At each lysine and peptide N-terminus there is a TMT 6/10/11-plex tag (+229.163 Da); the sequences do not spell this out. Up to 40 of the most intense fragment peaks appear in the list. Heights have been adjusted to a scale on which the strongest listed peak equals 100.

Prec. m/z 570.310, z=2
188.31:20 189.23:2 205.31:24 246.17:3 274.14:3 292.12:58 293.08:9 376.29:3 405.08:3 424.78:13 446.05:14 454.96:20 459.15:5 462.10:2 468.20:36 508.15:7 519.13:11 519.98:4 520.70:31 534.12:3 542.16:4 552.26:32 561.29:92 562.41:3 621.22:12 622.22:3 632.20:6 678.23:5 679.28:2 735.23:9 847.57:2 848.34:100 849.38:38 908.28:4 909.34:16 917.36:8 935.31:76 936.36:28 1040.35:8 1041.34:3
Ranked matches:
1. MFIGGLSW (confident)
Formula: C52[13C]4H83N10[15N]O12S | Calculated mass: 1138.6048 Da | Share of listed intensity explained: 64% | Bond coverage: 6 of 7 | Precursor neutral mass: 1138.605 Da | Specificity: one end was not made by the enzyme
Assignments:
  292.12 y2
  405.08 y3
  462.10 y4
  508.15 b2
  519.13 y5
  519.98 y5 isotope
  561.29 parent-H2O++
  621.22 b3
  622.22 b3 isotope
  632.20 y6
  678.23 b4
  679.28 b4 isotope
  735.23 b5
  848.34 b6
  849.38 b6 isotope
  917.36 b7-H2O
  935.31 b7
  936.36 b7 isotope

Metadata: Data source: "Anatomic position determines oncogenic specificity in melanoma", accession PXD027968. The sample is from Homo sapiens. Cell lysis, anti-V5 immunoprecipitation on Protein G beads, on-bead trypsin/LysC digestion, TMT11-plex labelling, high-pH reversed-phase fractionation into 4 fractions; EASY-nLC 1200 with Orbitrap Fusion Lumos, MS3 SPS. Experimental condition: strain: WM3918; material: melanoma cells; genotype: CRKL overexpression; extract: anti-V5 immunoprecipitation; multiplexed groups: V5-tagged CRKL bait (6 replicates) and untagged CRKL control (5 replicates). The sample was digested using trypsin. Instrument: Orbitrap Fusion Lumos (fragmentation by CID). Fragment m/z values are accurate only to about 0.5.